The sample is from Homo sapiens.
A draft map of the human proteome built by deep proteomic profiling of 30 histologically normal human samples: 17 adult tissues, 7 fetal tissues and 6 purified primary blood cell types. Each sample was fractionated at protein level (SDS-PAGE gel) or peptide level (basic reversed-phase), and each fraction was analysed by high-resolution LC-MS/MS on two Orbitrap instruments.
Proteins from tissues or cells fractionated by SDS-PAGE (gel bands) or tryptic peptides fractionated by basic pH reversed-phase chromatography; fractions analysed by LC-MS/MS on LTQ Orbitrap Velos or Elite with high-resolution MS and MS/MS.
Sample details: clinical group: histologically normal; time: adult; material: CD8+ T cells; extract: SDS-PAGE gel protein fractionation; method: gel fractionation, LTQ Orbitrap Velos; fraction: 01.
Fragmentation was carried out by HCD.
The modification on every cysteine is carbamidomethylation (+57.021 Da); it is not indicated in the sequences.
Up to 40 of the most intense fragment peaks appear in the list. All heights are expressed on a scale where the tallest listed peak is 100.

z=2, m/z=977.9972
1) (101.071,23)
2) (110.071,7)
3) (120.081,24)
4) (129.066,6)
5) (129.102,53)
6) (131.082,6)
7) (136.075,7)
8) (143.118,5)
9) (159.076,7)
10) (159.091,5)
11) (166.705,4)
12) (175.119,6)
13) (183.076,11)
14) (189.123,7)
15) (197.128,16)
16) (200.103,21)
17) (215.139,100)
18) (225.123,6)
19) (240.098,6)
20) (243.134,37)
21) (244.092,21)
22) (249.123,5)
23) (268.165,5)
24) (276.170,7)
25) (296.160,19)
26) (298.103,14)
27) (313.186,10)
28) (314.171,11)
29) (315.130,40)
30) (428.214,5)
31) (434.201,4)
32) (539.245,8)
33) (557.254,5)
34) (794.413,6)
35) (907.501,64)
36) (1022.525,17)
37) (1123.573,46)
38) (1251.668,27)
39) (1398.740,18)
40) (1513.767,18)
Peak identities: y2 (189.123); y7 (794.413); y8 (907.501); y9 (1022.525); y10 (1123.573); y11 (1251.668); y12 (1398.740); y13 (1513.767); b2 (243.134); b3 (314.171); b5 (557.254); b2-H2O (225.123); b3-H2O (296.160); b5-H2O (539.245); a2 (215.139); int. SA-CO (131.082); int. SA (159.076); int. AQ (200.103); int. QD (244.092); int. FK (276.170); int. IAQ (313.186); int. AQD (315.130); int. IAQD (428.214); imm. Q (101.071); imm. F (120.081)
ID: EIAQDFKTDLRFQSSAV
Estimated confidence: 99%
PTMs: none
Theoretical neutral mass: 1953.9796 Da
Bond coverage: 10 of 16
Residues the ladder does not order: E1-I2, R11-S15, A16-V17